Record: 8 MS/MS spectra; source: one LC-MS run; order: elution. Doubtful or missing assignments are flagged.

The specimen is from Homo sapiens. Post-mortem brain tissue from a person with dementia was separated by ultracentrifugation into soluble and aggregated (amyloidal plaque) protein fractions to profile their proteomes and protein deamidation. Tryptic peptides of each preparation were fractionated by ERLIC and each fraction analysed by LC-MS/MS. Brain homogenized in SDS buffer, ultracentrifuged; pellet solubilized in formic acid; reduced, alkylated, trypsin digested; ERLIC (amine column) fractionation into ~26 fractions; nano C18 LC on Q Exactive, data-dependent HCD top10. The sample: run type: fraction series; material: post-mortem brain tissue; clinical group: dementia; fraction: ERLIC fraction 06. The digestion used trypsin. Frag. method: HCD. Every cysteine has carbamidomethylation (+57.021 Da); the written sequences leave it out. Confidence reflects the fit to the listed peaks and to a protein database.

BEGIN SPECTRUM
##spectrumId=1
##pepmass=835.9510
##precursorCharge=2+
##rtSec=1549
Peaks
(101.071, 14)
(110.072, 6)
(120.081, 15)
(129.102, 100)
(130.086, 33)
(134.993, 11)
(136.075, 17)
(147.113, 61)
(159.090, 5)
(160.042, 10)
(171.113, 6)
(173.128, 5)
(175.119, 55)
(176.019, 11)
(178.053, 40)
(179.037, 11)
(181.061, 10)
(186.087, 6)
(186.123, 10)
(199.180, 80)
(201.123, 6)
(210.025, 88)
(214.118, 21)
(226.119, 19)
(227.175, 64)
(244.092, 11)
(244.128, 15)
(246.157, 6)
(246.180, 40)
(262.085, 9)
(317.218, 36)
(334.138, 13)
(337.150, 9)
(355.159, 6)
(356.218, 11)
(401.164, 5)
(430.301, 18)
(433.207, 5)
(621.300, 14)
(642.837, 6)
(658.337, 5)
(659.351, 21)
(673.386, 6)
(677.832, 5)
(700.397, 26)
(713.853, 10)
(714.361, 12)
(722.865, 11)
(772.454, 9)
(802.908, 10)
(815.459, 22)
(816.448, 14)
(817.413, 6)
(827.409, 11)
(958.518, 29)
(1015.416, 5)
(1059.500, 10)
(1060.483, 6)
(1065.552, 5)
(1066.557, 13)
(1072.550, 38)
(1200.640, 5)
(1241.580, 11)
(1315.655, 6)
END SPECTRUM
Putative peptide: LLEDKNGEVQN[+0.9840]LAVK (65%) / LLEDKNGEVQ[+0.9840]NLAVK (35%)
Fragment assignments (top candidate): [(101.071, "immonium Q"), (129.102, "y1-H2O"), (130.086, "y1-NH3"), (147.113, "y1"), (171.113, "int AV"), (199.180, "a2"), (227.175, "b2"), (244.092, "int QN[+0.9840]"), (244.128, "int DK"), (246.180, "y2"), (317.218, "y3"), (356.218, "b3"), (430.301, "y4"), (621.300, "b11++"), (673.386, "y6"), (713.853, "y13-H2O++"), (714.361, "y13-H2O++ 13C"), (722.865, "y13++"), (772.454, "y7"), (958.518, "y9"), (1072.550, "y10")]

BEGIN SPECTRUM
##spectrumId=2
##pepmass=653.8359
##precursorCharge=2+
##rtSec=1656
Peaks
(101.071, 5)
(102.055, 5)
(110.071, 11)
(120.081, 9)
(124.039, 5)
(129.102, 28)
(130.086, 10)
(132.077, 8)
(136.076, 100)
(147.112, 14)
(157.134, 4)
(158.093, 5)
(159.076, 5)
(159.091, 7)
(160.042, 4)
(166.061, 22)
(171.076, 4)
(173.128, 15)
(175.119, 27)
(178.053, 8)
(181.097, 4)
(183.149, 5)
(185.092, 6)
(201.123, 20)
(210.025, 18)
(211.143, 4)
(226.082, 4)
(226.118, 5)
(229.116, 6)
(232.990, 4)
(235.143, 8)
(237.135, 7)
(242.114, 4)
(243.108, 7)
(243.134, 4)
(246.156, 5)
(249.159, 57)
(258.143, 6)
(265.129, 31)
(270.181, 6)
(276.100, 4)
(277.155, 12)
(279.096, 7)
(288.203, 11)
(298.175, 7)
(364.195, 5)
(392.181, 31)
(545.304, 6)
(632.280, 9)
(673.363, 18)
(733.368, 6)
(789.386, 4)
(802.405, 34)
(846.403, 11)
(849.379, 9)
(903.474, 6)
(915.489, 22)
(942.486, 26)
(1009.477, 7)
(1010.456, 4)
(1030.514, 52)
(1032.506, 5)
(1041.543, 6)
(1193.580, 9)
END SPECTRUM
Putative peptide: LYDIEQQQ[+0.9840]IR (55%) / LYDIEQQ[+0.9840]QIR (40%)
Fragment assignments (top candidate): [(101.071, "immonium Q"), (102.055, "immonium E"), (136.076, "immonium Y"), (158.093, "y1-NH3"), (175.119, "y1"), (201.123, "int DI-CO"), (229.116, "int DI"), (243.134, "int IE"), (249.159, "a2"), (277.155, "b2"), (279.096, "int YD"), (288.203, "y2"), (392.181, "b3"), (545.304, "y4"), (673.363, "y5"), (802.405, "y6"), (915.489, "y7"), (1030.514, "y8"), (1193.580, "y9")]

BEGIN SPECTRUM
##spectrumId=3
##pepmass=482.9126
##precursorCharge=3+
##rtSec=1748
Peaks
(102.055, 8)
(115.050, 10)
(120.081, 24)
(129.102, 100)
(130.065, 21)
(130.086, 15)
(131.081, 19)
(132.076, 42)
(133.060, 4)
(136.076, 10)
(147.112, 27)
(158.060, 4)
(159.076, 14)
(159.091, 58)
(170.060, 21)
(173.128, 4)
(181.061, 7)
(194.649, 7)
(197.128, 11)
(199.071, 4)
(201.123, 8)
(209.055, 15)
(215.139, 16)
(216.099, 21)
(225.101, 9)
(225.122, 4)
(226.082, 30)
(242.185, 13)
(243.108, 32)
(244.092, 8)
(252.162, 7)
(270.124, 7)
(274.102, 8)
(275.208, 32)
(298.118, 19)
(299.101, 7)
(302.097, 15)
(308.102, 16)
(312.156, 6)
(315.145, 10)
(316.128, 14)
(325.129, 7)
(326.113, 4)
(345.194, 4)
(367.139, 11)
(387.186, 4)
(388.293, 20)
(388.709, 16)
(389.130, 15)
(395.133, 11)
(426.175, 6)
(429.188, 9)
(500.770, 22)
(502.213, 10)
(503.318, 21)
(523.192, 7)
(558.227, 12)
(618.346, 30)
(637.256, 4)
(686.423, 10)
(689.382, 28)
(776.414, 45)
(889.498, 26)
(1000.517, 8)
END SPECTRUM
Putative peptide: NQWQ[+0.9840]LSADDLKK (98%)
Chemical formula: C63H99N17O22
Fragment assignments: [(129.102, "y1-H2O"), (130.086, "y1-NH3"), (131.081, "int SA-CO"), (147.112, "y1"), (159.076, "int SA"), (159.091, "immonium W"), (173.128, "int LS-CO"), (194.649, "y3++"), (201.123, "int LS"), (225.101, "b2-H2O"), (226.082, "b2-NH3"), (242.185, "int LK"), (243.108, "b2"), (252.162, "y4++"), (274.102, "int SAD"), (275.208, "y2"), (302.097, "int ADD"), (315.145, "int QW"), (316.128, "int WQ[+0.9840]"), (345.194, "y6++"), (387.186, "int LSAD"), (388.293, "y3"), (388.709, "y7++"), (389.130, "int SADD"), (429.188, "b3"), (500.770, "y9-H2O++"), (503.318, "y4"), (558.227, "b4"), (618.346, "y5"), (689.382, "y6"), (776.414, "y7"), (889.498, "y8")]

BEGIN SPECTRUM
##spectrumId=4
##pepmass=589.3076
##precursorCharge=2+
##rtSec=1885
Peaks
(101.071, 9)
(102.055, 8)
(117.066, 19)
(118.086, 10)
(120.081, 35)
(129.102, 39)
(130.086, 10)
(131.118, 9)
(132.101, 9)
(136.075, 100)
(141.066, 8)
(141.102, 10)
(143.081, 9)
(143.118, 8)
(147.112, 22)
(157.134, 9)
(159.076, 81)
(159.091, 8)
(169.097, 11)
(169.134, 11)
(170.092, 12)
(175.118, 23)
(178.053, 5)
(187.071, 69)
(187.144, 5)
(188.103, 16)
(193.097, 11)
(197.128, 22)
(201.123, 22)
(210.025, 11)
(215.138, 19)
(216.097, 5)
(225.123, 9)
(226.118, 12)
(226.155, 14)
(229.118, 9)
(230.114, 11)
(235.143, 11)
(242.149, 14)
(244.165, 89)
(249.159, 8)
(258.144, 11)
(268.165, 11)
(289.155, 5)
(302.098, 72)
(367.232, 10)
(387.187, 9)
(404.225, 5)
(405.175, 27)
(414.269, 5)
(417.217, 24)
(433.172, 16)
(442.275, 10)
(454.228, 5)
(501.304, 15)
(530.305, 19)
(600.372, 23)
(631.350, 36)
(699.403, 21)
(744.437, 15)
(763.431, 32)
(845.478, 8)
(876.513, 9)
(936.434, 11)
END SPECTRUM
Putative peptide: DAN[+0.9840]LYVSGLPK (99%)
Chemical formula: C53H84N12O18
Fragment assignments: [(129.102, "y1-H2O"), (130.086, "y1-NH3"), (136.075, "immonium Y"), (147.112, "y1"), (159.076, "a2"), (187.071, "b2"), (201.123, "int N[+0.9840]L-CO"), (226.155, "y2-H2O"), (229.118, "int N[+0.9840]L"), (242.149, "y5-H2O++"), (244.165, "y2"), (258.144, "int SGL"), (268.165, "int GLP"), (302.098, "b3"), (414.269, "y4"), (501.304, "y5"), (600.372, "y6"), (763.431, "y7"), (876.513, "y8")]

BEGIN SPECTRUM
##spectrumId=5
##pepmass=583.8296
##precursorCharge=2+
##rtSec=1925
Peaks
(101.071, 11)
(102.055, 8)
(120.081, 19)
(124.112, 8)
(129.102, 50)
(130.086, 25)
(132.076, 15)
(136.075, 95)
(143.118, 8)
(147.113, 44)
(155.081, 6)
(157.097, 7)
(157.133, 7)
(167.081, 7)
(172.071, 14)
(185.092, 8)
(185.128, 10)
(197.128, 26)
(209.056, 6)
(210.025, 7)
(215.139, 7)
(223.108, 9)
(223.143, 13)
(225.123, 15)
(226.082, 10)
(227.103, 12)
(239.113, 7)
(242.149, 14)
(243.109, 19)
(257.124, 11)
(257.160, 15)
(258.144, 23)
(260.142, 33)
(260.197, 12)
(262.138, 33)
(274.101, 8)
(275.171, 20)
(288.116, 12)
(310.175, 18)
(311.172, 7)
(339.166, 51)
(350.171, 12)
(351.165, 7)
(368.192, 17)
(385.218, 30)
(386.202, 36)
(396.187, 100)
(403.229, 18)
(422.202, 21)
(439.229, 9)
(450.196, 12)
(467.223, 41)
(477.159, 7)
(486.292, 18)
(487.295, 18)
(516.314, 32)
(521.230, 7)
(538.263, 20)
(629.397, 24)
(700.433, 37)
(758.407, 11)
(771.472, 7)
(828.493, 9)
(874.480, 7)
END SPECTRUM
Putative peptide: [-17.0265]-QLNGAALLQQK (65%) / [-17.0265]-QLNGAALIQQK (35%)
Fragment assignments (top candidate): [(101.071, "immonium Q"), (129.102, "y1-H2O"), (130.086, "y1-NH3"), (147.113, "y1"), (157.133, "int AL-CO"), (172.071, "int NG"), (185.128, "int AL"), (197.128, "a2"), (225.123, "b2"), (242.149, "int LQ"), (243.109, "int NGA"), (257.124, "int QQ"), (257.160, "y2-H2O"), (258.144, "y2-NH3"), (275.171, "y2"), (311.172, "a3"), (339.166, "b3"), (368.192, "a4"), (385.218, "y3-H2O"), (386.202, "y3-NH3"), (396.187, "b4"), (403.229, "y3"), (439.229, "a5"), (450.196, "b5-NH3"), (467.223, "b5"), (516.314, "y4"), (521.230, "b6-NH3"), (538.263, "b6"), (629.397, "y5"), (700.433, "y6"), (771.472, "y7"), (828.493, "y8"), (874.480, "b9-H2O")]

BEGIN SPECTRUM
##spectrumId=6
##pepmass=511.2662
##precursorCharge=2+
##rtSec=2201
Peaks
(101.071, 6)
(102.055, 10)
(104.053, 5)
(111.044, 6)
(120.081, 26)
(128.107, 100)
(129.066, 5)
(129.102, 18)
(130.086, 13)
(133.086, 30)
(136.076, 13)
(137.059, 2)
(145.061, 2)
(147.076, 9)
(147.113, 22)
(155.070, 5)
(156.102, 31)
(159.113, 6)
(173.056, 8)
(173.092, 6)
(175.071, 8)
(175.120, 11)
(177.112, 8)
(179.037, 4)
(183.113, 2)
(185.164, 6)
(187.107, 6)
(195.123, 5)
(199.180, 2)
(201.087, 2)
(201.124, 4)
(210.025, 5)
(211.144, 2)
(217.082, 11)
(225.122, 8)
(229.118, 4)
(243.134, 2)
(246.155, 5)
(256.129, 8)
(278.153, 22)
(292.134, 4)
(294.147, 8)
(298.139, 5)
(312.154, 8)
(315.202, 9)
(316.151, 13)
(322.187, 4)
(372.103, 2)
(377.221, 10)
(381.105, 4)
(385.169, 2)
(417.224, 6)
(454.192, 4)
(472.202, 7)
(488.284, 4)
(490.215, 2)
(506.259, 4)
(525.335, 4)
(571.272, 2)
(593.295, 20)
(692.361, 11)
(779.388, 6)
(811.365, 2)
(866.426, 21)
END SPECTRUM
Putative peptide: [+42.0106]-ISSVSEVMK (99%)
Chemical formula: C43H76N10O16S
Fragment assignments: [(102.055, "immonium E"), (104.053, "immonium M"), (128.107, "a1"), (129.102, "y1-H2O"), (130.086, "y1-NH3"), (147.076, "int SS-CO"), (147.113, "y1"), (156.102, "b1"), (159.113, "int SV-CO"), (175.071, "int SS"), (187.107, "int SV"), (201.124, "int EV-CO"), (217.082, "int SE"), (225.122, "b2-H2O"), (229.118, "int EV"), (243.134, "b2"), (278.153, "y2"), (298.139, "int VSE-H2O"), (312.154, "b3-H2O"), (316.151, "int VSE"), (377.221, "y3"), (506.259, "y4"), (593.295, "y5"), (692.361, "y6"), (779.388, "y7"), (866.426, "y8")]

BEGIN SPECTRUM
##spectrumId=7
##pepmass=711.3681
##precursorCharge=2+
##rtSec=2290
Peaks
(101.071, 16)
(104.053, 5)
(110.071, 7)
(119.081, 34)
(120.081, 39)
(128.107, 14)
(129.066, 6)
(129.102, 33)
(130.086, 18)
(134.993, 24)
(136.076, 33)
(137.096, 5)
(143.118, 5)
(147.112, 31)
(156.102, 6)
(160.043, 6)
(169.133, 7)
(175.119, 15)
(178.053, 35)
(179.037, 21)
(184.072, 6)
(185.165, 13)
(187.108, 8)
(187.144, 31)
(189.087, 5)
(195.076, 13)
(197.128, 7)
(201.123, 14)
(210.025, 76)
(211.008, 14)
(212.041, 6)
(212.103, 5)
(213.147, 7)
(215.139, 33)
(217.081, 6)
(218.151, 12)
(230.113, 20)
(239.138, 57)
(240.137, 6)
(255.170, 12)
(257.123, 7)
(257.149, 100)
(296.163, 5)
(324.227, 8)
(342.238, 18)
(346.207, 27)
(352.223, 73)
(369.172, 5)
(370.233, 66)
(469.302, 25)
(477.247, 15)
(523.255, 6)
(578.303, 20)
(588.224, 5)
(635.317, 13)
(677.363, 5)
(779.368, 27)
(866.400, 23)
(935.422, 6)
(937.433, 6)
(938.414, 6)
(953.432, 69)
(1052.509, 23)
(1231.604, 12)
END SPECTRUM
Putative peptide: [+42.0106]-ITLVSSGSGTMGAAK (99%)
Chemical formula: C59H104N16O22S
Fragment assignments: [(101.071, "int GA-CO"), (104.053, "immonium M"), (128.107, "a1"), (129.066, "int GA"), (129.102, "y1-H2O"), (130.086, "y1-NH3"), (147.112, "y1"), (156.102, "b1"), (187.108, "int VS"), (187.144, "int TL-CO"), (197.128, "int TL-H2O"), (201.123, "y2-NH3"), (215.139, "int TL"), (218.151, "y2"), (239.138, "b2-H2O"), (257.149, "b2"), (342.238, "a3"), (346.207, "y4"), (352.223, "b3-H2O"), (370.233, "b3"), (469.302, "b4"), (477.247, "y5"), (578.303, "y6"), (635.317, "y7"), (779.368, "y9"), (866.400, "y10"), (935.422, "y11-H2O"), (953.432, "y11"), (1052.509, "y12")]

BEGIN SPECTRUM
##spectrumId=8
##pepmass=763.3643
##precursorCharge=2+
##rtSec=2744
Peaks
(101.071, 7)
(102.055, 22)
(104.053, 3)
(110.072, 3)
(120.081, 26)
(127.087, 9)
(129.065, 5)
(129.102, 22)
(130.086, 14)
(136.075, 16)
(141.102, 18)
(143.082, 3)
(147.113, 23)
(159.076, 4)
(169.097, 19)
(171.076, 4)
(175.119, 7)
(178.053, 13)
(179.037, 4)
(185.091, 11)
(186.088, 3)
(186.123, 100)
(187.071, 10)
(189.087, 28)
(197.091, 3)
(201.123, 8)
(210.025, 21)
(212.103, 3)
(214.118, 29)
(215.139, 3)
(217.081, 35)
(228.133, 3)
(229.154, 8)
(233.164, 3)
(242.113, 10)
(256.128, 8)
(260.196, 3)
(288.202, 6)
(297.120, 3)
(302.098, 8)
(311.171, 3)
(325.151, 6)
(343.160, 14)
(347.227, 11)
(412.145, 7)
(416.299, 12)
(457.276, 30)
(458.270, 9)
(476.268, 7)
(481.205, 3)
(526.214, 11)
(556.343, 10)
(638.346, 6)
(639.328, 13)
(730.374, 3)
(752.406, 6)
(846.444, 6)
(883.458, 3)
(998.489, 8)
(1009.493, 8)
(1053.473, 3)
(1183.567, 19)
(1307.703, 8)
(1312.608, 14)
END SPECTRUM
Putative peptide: NVEGQDMLYQ[+0.9840]SLK (99%)
Chemical formula: C65H104N16O24S
Fragment assignments: [(101.071, "immonium Q"), (102.055, "immonium E"), (104.053, "immonium M"), (129.102, "y1-H2O"), (130.086, "y1-NH3"), (136.075, "immonium Y"), (147.113, "y1"), (159.076, "int EG-CO"), (186.088, "int GQ"), (186.123, "a2"), (187.071, "int EG"), (189.087, "int Q[+0.9840]S-CO"), (197.091, "b2-NH3"), (201.123, "int SL"), (214.118, "b2"), (217.081, "int Q[+0.9840]S"), (260.196, "y2"), (325.151, "b3-H2O"), (343.160, "b3"), (347.227, "y3"), (476.268, "y4"), (639.328, "y5"), (752.406, "y6"), (883.458, "y7"), (998.489, "y8"), (1183.567, "y10"), (1312.608, "y11")]